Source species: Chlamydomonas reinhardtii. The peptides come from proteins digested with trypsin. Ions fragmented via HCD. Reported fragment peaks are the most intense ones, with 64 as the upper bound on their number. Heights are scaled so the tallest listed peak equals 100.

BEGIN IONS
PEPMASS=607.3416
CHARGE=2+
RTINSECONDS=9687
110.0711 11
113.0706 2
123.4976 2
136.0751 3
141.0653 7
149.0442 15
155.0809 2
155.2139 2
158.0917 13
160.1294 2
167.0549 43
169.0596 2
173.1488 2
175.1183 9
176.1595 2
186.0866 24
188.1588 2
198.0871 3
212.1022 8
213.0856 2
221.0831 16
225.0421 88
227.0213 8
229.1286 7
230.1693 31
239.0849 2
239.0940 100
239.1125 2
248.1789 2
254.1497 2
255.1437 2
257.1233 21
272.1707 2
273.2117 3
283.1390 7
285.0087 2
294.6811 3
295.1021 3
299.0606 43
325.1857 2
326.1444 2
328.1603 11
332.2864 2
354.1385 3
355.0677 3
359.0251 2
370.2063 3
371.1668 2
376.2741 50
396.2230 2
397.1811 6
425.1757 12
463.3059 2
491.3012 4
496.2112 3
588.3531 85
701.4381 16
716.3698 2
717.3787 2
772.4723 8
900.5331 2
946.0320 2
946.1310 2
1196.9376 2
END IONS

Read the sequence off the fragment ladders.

In neutral form, the 2+ precursor at m/z 607.3416 has a mass of 1212.669 Da.

The y series is read from the C-terminus and starts from water plus a proton (19.018):
y1 376.2741: +357.2563 = K(+229.16)
y2 491.3012: +115.0271 = D
y3 588.3531: +97.0519 = P
y4 701.4381: +113.0850 = L/I
y5 772.4723: +71.0342 = A
y 900.5331: +128.0608 = a gap consistent with Q, or A + G
Gap between the last y ion and the whole peptide (MH+): 313.14 = a gap, not read here

The b ladder begins at 1.007 (a proton) and is read from the N-terminus:
b2 186.0866: +185.0793 = a gap consistent with A + N, or G + Q
b3 257.1233: +71.0367 = A
b 371.1668: +114.0435 = possibly N, or G + G

Given the precursor mass, the b ion at 257.1233 and the y ion at 900.5331 break bonds that are 57.03 apart: G
Given the precursor mass, the b ion at 371.1668 and the y ion at 900.5331 break bonds that are 57.02 apart: G
Given the precursor mass, the b ion at 371.1668 and the y ion at 772.4723 break bonds that are 71.04 apart: A

Combined: [185.0793]AGGAALPDK[TMT6plex]. These steps give only the mass of each gap. Any L could be I.

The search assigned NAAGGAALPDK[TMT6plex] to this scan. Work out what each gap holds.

NA accounts for the 185.0793 gap (calc. 185.080).
Total: 1212.667 Da calculated, 1212.669 Da from the precursor.

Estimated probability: 0.99
Identified fragments: 376.2741 -> y1; 491.3012 -> y2; 588.3531 -> y3; 701.4381 -> y4; 772.4723 -> y5; 900.5331 -> y7; 186.0866 -> b2; 257.1233 -> b3; 371.1668 -> b5; 169.0596 -> b2-NH3; 239.1125 -> b3-H2O; 354.1385 -> b5-NH3; 425.1757 -> b6-NH3; 496.2112 -> b7-NH3; 158.0917 -> a2; 229.1286 -> a3; 230.1693 -> cleaved tag